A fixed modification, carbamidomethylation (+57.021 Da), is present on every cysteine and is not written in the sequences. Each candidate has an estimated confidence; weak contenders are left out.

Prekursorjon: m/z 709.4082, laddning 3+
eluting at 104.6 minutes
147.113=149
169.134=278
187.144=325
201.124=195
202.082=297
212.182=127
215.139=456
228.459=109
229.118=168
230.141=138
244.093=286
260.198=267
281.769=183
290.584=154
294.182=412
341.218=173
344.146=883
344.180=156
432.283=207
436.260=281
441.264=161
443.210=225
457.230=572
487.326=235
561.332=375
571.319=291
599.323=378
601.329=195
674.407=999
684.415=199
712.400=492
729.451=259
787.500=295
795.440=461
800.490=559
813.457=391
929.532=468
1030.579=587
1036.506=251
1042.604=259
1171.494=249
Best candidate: IDDLLVTLSNLEAEINLLK
Match probability: 99%
Alternatives: n/a
Molecular formula: C95H164N22O32 | Monoisotopic mass: 2125.1882 Da | Precursor mass error: +6.8 ppm | Matched intensity: 32% | Backbone bonds with an ion: 10 of 18 | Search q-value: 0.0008 | Precursor neutral mass: 2125.203 Da | Residues the ladder does not order: I1-D2, L5-L11, E14-I15
Annotation:
- 147.113: y1+
- 187.144: y3++
- 201.124: a2+
- 229.118: b2+
- 260.198: y2+
- 341.218: int INL
- 344.146: b3+
- 457.230: b4+
- 487.326: y4+
- 729.451: y6+
- 800.490: y7+
- 929.532: y8+

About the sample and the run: Proteolysis was carried out with trypsin. For these spectra the fragmentation method was HCD.